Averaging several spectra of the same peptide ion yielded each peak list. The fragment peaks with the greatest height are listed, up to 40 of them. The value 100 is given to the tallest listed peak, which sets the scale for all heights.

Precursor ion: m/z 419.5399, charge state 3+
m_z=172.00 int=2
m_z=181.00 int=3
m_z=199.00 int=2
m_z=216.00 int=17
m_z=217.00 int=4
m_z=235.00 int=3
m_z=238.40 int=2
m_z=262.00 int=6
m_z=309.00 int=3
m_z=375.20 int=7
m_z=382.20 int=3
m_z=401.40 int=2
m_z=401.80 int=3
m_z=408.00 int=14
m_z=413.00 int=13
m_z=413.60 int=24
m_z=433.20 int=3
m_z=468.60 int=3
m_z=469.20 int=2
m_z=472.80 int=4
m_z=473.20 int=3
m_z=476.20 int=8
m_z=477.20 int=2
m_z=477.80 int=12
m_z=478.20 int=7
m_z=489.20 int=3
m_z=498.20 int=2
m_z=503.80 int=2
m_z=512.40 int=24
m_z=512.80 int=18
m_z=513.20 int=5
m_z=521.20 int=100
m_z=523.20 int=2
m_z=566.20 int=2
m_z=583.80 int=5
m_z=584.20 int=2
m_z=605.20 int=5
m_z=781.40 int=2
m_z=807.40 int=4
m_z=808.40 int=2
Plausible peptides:
1. TNPHAMETISR 0.99
Cleavages seen: 7 of 10 | Order taken from the database: T1-N2, A5-M6, S10-R11
Assignments:
| m/z | ion |
|---|---|
| 521.20 | b5 or y9(2+) |
| 512.40 | y9-H2O(2+) |
| 413.60 | prec-H2O(3+) |
| 216.00 | b2 |
| 476.20 | y4 |
| 375.20 | y3 |
| 262.00 | y2 |
| 605.20 | y5 |
| 807.40 | y7 |
| 472.80 | y8(2+) |
| 477.20 | y4 isotope |
| 498.20 | b9(2+) |
| 808.40 | y7 isotope |
| 199.00 | b2-NH3 |
| 781.40 | b7 |

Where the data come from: Sample species: Danio rerio. How were the ions fragmented? By CID. Fragments were measured at unit resolution, so match them within 0.5 m/z.